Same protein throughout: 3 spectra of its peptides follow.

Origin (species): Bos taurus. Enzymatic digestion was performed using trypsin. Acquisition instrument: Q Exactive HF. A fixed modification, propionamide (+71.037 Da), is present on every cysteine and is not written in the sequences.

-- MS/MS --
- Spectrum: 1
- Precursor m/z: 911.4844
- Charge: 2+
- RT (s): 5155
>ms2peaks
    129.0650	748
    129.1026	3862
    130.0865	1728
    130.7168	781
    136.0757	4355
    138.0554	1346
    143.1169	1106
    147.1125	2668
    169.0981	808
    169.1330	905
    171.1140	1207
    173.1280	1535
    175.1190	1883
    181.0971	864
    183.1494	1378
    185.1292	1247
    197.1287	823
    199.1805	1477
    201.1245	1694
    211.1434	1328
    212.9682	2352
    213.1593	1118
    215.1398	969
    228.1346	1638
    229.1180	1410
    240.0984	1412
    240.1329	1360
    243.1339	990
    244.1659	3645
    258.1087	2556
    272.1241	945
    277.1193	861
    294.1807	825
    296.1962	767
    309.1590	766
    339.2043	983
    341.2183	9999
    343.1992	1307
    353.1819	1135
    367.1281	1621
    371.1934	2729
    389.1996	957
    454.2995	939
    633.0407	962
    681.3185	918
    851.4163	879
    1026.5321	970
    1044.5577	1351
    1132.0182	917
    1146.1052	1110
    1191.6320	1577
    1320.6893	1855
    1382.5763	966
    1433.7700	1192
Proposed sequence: STSILEFYQELGLPPK (0.99)
Assigned peaks: [(147.1125, "y1 +K"), (244.1659, "y2 +P"), (341.2183, "y3 +P"), (454.2995, "y4 +L"), (1044.5577, "y9"), (1191.6320, "y10 +F"), (1320.6893, "y11 +E"), (1433.7700, "y12 +L"), (389.1996, "b4"), (129.1026, "y1-H2O"), (130.0865, "y1-NH3"), (258.1087, "b3-H2O"), (371.1934, "b4-H2O"), (143.1169, "int LG-CO"), (171.1140, "int LG"), (173.1280, "int SI-CO"), (183.1494, "int LP-CO"), (201.1245, "int SI"), (211.1434, "int LP"), (215.1398, "int LE-CO"), (243.1339, "int LE"), (277.1193, "int EF"), (136.0757, "imm(Y)")]

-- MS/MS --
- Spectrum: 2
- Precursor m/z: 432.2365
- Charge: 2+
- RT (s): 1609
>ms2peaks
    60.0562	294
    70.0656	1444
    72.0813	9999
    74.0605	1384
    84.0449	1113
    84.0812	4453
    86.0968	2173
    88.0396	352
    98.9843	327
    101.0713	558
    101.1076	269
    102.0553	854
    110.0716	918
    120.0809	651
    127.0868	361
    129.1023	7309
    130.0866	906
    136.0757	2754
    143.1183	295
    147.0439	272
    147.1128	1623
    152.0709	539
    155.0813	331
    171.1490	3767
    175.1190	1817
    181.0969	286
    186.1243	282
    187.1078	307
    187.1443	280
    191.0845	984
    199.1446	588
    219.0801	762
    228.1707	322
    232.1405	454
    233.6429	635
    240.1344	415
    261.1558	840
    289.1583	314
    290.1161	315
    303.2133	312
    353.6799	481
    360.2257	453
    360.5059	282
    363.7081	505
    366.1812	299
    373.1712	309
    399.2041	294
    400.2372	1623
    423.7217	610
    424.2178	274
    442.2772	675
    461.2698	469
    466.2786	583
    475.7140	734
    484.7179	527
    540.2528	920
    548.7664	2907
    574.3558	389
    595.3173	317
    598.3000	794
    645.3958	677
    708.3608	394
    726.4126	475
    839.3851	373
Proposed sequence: M[+15.9949]AALTVGGK (0.99)
Assigned peaks: [(147.1128, "y1 +K"), (261.1558, "y3 +GG"), (360.2257, "y4 +V"), (461.2698, "y5 +T"), (574.3558, "y6 +L"), (645.3958, "y7 +A"), (219.0801, "b2 +M[+15.9949]A"), (290.1161, "b3 +A"), (129.1023, "y1-H2O"), (130.0866, "y1-NH3"), (186.1243, "y2-H2O"), (187.1078, "y2-NH3"), (155.0813, "b2-CH4SO"), (191.0845, "a2"), (400.2372, "parent-CH4SO++"), (423.7217, "parent-NH3++"), (72.0813, "imm(V)"), (74.0605, "imm(T)"), (84.0812, "imm(K-NH3)"), (86.0968, "imm(L/I)"), (101.1076, "imm(K)")]

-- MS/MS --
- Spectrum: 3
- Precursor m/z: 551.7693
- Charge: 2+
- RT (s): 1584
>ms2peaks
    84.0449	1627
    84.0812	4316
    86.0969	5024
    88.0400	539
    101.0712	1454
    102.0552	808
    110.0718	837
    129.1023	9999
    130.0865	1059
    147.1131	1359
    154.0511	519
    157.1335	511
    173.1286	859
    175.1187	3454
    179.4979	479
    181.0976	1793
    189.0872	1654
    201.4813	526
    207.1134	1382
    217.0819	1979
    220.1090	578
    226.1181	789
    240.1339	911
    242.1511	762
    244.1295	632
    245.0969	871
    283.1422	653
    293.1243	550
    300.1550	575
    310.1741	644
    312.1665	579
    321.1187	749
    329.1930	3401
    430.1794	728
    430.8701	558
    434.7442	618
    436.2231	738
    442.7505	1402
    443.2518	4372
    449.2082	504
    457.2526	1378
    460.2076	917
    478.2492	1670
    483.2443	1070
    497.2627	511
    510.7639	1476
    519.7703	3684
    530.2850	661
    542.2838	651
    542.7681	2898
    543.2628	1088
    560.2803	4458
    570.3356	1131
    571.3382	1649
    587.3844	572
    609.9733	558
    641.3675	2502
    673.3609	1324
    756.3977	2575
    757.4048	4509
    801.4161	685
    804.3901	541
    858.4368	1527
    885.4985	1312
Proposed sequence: M[+15.9949]PGQLGNVDR (0.99)
Assigned peaks: [(175.1187, "y1 +R"), (560.2803, "y5"), (673.3609, "y6 +L"), (801.4161, "y7 +Q"), (858.4368, "y8 +G"), (478.2492, "y9++ +P"), (245.0969, "b2 +M[+15.9949]P"), (430.1794, "b4 +GQ"), (543.2628, "b5 +L"), (181.0976, "b2-CH4SO"), (519.7703, "parent-CH4SO++"), (542.7681, "parent-H2O++"), (283.1422, "int PGQ"), (84.0449, "imm(Q-NH3)"), (86.0969, "imm(L/I)"), (88.0400, "imm(D)"), (101.0712, "imm(Q)")]

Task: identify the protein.
Large ribosomal subunit protein uL3m (MRPL3, Q3ZBX6).

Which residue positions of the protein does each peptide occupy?
MAALTVGGK (142-150), STSILEFYQELGLPPK (158-173), MPGQLGNVDR (257-266).

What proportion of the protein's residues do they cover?
covered=35; length=348 residues; coverage=10%